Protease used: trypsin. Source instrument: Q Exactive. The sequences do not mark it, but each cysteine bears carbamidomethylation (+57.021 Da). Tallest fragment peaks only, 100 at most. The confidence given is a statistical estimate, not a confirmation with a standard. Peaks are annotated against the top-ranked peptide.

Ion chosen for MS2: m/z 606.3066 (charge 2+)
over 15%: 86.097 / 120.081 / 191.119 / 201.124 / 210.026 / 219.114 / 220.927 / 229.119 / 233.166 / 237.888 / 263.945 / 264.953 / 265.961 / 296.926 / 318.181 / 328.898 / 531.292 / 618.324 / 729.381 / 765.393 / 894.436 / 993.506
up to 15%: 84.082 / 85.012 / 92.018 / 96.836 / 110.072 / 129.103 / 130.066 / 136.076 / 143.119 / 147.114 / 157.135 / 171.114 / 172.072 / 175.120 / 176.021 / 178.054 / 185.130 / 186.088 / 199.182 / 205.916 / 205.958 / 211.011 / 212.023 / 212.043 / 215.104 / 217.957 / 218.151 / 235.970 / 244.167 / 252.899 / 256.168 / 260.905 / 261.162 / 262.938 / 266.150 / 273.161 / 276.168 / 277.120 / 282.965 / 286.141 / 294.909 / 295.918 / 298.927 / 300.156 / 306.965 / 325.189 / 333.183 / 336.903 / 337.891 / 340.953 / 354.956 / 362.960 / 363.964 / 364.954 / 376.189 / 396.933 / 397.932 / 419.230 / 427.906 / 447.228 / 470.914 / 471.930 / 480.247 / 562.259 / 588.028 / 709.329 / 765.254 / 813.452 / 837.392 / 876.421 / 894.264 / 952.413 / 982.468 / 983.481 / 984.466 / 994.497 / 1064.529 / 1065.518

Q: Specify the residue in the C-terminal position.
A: R, that is, arginine.

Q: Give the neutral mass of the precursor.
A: The expression (m/z − 1.00728) × 2 evaluates to 1210.599 Da.

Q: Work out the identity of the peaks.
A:
- immonium F, 120.08
- internal-AV-CO, 143.12
- internal-AV, 171.11
- y1, 175.12
- a2, 191.12
- internal-VE-CO, 201.12
- b2, 219.11
- internal-VE, 229.12
- y5++, 266.15
- internal-EF, 277.12
- internal-SPT, 286.14
- internal-AVE, 300.16
- b3, 318.18
- internal-VEF, 376.19
- a4, 419.23
- b4, 447.23
- y5, 531.29
- y6, 618.32
- y7, 765.39
- y8-H2O, 876.42
- y8, 894.44
- y9, 993.51

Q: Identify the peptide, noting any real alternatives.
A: FAVEFSPTTGR, 0.99

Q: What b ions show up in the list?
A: b2, b3 and b4.

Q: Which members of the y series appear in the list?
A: y1, y5, y6, y7, y8 and y9.